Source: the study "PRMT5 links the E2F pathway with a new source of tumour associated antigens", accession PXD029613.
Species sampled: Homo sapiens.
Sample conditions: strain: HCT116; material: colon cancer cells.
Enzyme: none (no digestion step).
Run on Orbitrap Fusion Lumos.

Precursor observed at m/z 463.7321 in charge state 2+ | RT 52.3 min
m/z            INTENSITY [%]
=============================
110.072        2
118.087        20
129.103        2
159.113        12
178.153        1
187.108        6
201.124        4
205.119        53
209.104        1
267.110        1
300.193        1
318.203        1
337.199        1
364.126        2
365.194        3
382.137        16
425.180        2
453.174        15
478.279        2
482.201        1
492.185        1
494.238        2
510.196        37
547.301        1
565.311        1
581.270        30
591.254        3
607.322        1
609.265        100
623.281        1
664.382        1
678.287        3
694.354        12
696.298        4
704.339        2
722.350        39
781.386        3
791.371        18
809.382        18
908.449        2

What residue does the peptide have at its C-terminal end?
V (valine).

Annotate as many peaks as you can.
- 110.072: imm H
- 118.087: y1
- 187.108: y2-H2O
- 201.124: internal-IS
- 205.119: y2
- 209.104: internal-HA
- 267.110: internal-EH
- 300.193: y3-H2O
- 318.203: y3
- 364.126: b3-H2O
- 365.194: internal-HAGV
- 382.137: b3
- 425.180: a4
- 453.174: b4
- 482.201: a5
- 492.185: b5-H2O
- 510.196: b5
- 581.270: a6
- 591.254: b6-H2O
- 609.265: b6
- 664.382: y7-H2O
- 694.354: a7
- 704.339: b7-H2O
- 722.350: b7
- 781.386: a8
- 791.371: b8-H2O
- 809.382: b8

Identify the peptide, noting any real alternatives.
DEHAGVISV (prob. 99%)

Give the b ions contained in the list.
b3, b4, b5, b6, b7 and b8.

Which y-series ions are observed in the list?
y1, y2 and y3.